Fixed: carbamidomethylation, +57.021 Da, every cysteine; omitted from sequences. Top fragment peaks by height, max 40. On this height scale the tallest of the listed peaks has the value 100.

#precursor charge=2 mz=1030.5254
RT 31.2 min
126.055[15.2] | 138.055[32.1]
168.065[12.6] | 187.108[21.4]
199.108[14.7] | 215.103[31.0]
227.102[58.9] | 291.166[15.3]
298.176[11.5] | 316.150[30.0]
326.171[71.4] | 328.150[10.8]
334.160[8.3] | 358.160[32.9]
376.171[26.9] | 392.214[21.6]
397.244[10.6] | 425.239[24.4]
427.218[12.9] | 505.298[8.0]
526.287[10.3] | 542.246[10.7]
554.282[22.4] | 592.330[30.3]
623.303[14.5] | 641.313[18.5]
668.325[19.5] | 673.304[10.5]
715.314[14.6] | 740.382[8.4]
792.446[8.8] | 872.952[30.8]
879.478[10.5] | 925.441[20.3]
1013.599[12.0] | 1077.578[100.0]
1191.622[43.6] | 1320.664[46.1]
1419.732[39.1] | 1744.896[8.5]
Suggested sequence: DVTPEVVENPTSTVSLTGSK (99%)
Calculated monoisotopic mass: 2059.0321 Da; Error: +2.0 ppm; Explained intensity: 78%; Backbone bonds with an ion: 13 of 19; Precursor neutral mass: 2059.036 Da; Order not shown by the fragments: D1-V2, P4-E5, P10-T11, T13-V14, G18-K20
What each peak is: y3 +GSK at 291.17; y4 +T at 392.21; y5 +L at 505.30; y6 +S at 592.33; y8 +TV at 792.45; y9 +S at 879.48; y11 +PT at 1077.58; y12 +N at 1191.62; y13 +E at 1320.66; y14 +V at 1419.73; y17 +PEV at 1744.90; y17 2+ at 872.95; b2 +DV at 215.10; b3 +T at 316.15; b5 +PE at 542.25; b6 +V at 641.31; b7 +V at 740.38; b6-H2O at 623.30; a2 at 187.11; int. TP at 199.11; int. PE at 227.10; int. VTP at 298.18; int. PEV at 326.17; int. TPE at 328.15; int. PEVV at 425.24; int. VTPE at 427.22; int. PEVVE at 554.28; int. PEVVEN at 668.33

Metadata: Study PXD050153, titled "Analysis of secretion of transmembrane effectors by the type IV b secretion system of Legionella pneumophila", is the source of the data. Sample origin: Legionella pneumophila. Digested with trypsin. Setup: Q Exactive, HCD.